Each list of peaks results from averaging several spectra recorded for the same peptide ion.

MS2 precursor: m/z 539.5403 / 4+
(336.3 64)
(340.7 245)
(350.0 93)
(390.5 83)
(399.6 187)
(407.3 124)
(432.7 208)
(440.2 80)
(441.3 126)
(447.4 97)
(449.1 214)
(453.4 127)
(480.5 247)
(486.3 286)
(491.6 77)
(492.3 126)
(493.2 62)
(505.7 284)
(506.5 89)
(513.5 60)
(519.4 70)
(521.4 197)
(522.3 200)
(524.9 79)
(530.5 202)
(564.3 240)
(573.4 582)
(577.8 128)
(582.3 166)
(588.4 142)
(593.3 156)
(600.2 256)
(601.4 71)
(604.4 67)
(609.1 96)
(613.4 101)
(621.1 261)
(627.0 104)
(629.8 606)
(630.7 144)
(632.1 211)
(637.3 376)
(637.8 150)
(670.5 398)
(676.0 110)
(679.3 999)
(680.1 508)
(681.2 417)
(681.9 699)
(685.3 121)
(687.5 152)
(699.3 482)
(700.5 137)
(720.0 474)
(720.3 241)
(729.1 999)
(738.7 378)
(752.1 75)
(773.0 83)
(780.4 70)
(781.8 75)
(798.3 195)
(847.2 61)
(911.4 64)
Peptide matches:
* EKGADVVVVLAHSGLSADPYK (99%)
Chemical formula: C96H155N25O31
Calculated monoisotopic mass: 2154.1321 Da
Cleavages seen: 10 of 20
Source protein: 2',3'-cyclic-nucleotide 2'-phosphodiesterase/3'-nucleotidase (cpdB, P08331)
Position in protein: 214-234
Taxon: Escherichia coli
Residues whose order the peaks leave open: E1-V6, A11-G14, P19-K21
Ions assigned: y3 = 407.3, b10^2 = 505.7, y15^3 = 519.4, y4 = 522.3, y11^2 = 573.4, b6-H2O = 582.3, y5 = 593.3, b6 = 600.2, y12^2 = 629.8, b20^3 or y13-H2O^2 = 670.5, y13^2 = 679.3, b14^2 = 681.9, b7 = 699.3, y14^2 = 729.1, b15^2 = 738.7, b8-H2O = 780.4, b16^2 = 781.8, b8 = 798.3

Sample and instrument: The sample under study is from Escherichia coli. The spectra were recorded with CID fragmentation. Fragment tolerance: 0.5 m/z.